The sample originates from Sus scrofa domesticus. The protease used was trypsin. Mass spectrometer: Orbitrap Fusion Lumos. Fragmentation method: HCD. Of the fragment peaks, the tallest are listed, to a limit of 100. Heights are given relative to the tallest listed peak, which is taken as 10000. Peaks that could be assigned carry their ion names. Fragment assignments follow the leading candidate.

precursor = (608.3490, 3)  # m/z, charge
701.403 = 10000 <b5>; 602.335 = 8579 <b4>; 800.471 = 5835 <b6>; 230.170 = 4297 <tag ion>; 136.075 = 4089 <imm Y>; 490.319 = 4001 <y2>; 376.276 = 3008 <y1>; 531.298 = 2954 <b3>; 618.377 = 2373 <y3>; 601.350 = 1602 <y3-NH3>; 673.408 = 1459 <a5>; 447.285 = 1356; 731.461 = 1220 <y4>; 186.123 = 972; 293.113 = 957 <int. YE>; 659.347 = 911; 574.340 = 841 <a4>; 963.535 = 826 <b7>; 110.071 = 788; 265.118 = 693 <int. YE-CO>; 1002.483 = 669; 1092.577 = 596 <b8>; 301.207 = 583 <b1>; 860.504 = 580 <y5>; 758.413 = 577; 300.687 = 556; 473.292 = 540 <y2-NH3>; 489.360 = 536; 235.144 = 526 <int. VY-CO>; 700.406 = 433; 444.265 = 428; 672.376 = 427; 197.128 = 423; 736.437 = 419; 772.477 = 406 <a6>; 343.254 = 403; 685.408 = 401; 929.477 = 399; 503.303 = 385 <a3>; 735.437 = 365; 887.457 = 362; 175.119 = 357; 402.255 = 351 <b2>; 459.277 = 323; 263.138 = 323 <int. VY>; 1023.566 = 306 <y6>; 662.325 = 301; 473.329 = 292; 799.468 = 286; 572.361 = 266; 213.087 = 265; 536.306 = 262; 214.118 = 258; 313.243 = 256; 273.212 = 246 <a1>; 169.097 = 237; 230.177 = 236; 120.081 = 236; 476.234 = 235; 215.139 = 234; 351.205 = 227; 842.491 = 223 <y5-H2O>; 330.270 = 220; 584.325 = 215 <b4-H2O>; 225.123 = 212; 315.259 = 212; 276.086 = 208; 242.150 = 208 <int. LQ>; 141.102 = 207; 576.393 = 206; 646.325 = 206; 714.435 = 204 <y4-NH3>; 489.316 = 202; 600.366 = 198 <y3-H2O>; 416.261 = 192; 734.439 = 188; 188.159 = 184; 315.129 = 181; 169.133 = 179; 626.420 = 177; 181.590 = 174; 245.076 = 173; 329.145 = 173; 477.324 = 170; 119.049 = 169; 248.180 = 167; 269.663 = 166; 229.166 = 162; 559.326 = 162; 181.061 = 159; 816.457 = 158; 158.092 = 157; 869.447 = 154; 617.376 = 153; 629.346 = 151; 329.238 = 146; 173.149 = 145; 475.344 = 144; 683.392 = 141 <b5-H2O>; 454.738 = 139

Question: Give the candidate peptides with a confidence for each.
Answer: [+229.1629]-ATEAVVYELQNK[+229.1629]
How sure: 99%

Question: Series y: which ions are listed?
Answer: y1, y2, y3, y4, y5 and y6.

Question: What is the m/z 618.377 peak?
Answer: m/z 618.377 = y3; the last 3 residues (QNK), charge 1+.

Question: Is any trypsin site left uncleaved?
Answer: No missed sites.

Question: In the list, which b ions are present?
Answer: b1, b2, b3, b4, b5, b6, b7 and b8.